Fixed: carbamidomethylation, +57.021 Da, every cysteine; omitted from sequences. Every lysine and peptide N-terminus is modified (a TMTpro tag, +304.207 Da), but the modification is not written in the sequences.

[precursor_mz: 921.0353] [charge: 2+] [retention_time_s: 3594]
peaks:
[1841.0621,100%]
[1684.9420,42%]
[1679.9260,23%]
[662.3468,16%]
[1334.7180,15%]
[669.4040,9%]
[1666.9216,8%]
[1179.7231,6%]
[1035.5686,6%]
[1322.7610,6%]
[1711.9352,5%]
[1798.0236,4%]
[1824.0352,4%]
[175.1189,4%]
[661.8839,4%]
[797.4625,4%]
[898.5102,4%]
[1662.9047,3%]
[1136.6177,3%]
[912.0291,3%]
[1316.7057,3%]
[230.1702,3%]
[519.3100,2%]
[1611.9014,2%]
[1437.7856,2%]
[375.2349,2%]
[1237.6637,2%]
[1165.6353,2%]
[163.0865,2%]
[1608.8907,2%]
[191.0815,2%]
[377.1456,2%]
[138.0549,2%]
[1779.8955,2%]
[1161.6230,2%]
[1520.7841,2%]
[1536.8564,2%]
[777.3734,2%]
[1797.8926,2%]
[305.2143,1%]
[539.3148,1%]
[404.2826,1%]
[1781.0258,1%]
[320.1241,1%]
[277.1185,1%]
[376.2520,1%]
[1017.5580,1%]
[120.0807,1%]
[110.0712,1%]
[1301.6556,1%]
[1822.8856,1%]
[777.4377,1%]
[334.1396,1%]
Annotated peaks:
- prec, 1841.06
- y6, 662.35
- b7(2+), 669.40
- b5, 1179.72
- y9, 1322.76
- y1, 175.12
- y9(2+), 661.88
- prec-H2O(2+), 912.03
- b2, 519.31
- y10, 1437.79
- y3, 375.23
- y7, 777.37
- intact tag, 305.21
- b1, 404.28
- b9(2+), 777.44
Putative IDs:
1) VDKLDASESLR: firm, 99%
Chemical formula: C67[13C]14H139N17[15N]4O26 | Calculated mass: 1840.0551 Da | Precursor error: +0.5 ppm | Intensity explained: 50% | From protein: Clathrin heavy chain 1 (Cltc, P11442) | Residues the ladder does not order: K3-L4, A6-S7

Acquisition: Biological source: Rattus norvegicus. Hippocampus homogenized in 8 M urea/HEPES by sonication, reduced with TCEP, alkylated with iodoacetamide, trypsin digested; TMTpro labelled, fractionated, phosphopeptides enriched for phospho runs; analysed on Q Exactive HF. Sample conditions: material: hippocampus; time: young adult (8 weeks old at start); tmt mix: ethanol gavage and water gavage rats; fraction: 3. The protease used was trypsin. Instrument | Q Exactive HF.